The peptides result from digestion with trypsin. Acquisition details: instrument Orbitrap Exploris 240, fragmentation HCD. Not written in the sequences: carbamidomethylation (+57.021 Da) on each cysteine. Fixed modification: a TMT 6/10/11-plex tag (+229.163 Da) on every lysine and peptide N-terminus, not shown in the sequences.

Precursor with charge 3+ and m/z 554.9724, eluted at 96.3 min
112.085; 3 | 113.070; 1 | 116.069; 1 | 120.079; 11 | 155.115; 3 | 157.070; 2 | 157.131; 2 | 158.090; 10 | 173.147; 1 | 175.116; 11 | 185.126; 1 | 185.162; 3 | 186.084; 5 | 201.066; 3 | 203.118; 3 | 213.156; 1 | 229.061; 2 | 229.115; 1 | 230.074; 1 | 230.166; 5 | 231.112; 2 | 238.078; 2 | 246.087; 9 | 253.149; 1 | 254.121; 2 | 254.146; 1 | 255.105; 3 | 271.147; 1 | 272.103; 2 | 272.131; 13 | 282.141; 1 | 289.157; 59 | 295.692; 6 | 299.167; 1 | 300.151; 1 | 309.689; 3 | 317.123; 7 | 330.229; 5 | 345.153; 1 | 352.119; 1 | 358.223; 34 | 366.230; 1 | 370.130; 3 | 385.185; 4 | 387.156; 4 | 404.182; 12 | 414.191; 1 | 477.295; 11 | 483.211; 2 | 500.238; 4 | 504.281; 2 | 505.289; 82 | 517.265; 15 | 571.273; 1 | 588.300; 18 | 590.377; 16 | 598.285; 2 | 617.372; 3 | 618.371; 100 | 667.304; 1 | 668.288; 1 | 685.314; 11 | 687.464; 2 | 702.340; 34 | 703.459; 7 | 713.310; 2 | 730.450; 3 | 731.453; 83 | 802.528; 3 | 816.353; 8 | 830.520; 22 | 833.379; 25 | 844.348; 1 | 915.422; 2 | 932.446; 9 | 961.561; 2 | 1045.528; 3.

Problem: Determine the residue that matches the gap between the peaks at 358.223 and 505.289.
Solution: Subtraction gives 147.066, which matches the residue mass of phenylalanine (F) (147.068).

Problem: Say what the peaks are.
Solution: {"imm(R-NH3)": 112.085, "imm(F)": 120.079, "int(AL-CO)": 157.131, "y1-NH3": 158.090, "y1": 175.116, "int(AL)": 185.126, "int(LV-CO)": 185.162, "int(NA)": 186.084, "int(VM-CO)": 203.118, "int(LV)": 213.156, "int(LD)": 229.115, "int(DN)": 230.074, "tag ion": 230.166, "int(VM)": 231.112, "int(MN)": 246.087, "y2-H2O": 271.147, "y2-NH3": 272.131, "y2": 289.157, "int(NAL)": 299.167, "int(ALD)": 300.151, "int(MNA)": 317.123, "a1": 330.229, "int(VMN)": 345.153, "b1": 358.223, "y3-NH3": 387.156, "y3": 404.182, "int(NALD)": 414.191, "a2": 477.295, "y4-NH3": 500.238, "b2": 505.289, "y4": 517.265, "y5-NH3": 571.273, "y5": 588.300, "a3": 590.377, "b3": 618.371, "y6-NH3": 685.314, "y6": 702.340, "a4": 703.459, "b4": 731.453, "a5": 802.528, "y7-NH3": 816.353, "b5": 830.520, "y7": 833.379, "y8-NH3": 915.422, "y8": 932.446, "b6": 961.561, "y9": 1045.528}

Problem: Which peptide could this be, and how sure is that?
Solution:
1. QFILVMNALDNR (99%)

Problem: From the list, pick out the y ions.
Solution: y1, y2, y3, y4, y5, y6, y7, y8 and y9.

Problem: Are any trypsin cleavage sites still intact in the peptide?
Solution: It has none.

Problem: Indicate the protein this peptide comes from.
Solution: SUMO-activating enzyme subunit 2 (Uba2, Q9Z1F9), residues 108 to 119.